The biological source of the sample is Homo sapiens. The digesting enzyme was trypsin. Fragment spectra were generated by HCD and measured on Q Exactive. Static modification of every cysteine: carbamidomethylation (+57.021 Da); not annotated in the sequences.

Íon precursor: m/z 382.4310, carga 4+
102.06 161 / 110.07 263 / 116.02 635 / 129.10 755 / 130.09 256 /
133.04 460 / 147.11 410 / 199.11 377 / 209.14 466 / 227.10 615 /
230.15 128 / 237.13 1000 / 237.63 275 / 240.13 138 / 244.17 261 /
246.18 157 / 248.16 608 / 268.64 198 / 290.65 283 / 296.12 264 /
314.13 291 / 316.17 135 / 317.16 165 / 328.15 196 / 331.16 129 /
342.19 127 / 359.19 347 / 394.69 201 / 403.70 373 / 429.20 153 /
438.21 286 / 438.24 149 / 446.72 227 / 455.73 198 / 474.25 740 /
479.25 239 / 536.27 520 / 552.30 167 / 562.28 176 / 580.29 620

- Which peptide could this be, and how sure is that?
  1) RANHTPESCPETK (99%)

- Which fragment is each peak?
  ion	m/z
imm. E	102.06
imm. H	110.07
y1-H2O	129.10
y1-NH3	130.09
imm. C(cam)	133.04
y1	147.11
int(TP)	199.11
int(PE)	227.10
y2-H2O	230.15
y4++	237.63
b4++	240.13
y2	248.16
b5++	290.65
int(PES-H2O)	296.12
int(PES)	314.13
int(TPE)	328.15
b3	342.19
y3-H2O	359.19
b7-H2O++	394.69
b7++	403.70
b8-H2O++	438.21
y4	474.25
b4	479.25
a5	552.30
b5-H2O	562.28
b5	580.29

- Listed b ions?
  b3, b4, b5 and b7.

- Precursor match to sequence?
  The computed m/z is 382.4309; the error is therefore +0.4 ppm.

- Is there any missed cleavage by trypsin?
  Yes, 1; the enzyme did not cut after R1.